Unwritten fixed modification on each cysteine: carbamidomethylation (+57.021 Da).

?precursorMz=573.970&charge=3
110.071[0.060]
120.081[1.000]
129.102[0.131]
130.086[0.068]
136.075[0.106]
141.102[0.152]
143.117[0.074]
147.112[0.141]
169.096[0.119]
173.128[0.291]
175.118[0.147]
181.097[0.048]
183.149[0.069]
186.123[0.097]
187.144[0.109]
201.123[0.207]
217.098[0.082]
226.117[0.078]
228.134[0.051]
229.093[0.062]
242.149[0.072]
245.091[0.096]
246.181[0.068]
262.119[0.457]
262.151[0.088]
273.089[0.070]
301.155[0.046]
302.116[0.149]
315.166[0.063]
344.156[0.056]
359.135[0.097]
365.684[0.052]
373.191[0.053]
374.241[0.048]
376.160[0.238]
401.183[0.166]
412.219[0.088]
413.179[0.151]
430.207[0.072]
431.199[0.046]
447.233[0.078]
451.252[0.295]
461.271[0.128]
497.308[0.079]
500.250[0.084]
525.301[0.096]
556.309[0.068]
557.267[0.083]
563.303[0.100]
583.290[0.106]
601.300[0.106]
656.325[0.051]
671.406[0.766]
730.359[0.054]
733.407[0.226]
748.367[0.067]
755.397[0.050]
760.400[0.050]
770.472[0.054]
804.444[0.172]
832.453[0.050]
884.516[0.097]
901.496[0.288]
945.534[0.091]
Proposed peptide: PGM(+15.99)VVTFAPAGLSTEVK
Confidence: 0.95
Chemical formula: C77H126N18O24S
Explained intensity: 40%
Stretches of unproven order: P1-M3, G11-L12, S13-E15
Fragment annotation:
120.081	immonium F
451.252	y9(2+)
901.496	y9
733.407	y7
804.444	y8
401.183	b4
302.116	b3
147.112	y1
129.102	y1-H2O
583.290	b6-H2O
601.300	b6
563.303	y5
500.250	b5
226.117	internal-PAG
242.149	internal-AGL
246.181	y2
130.086	y1-NH3
748.367	b7
730.359	b7-H2O
373.191	a4

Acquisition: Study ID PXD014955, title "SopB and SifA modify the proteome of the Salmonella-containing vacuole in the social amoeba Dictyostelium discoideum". Species listed for the study: Dictyostelium discoideum and Salmonella enterica subsp. enterica serovar Typhimurium str. 14028S. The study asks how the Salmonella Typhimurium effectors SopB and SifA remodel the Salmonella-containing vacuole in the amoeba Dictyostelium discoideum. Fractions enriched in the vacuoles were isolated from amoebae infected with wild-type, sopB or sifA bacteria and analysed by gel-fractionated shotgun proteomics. Conditions of this sample: fraction: gel slice 6. Proteins were digested with trypsin. Spectra were acquired by HCD fragmentation; the instrument was Q Exactive.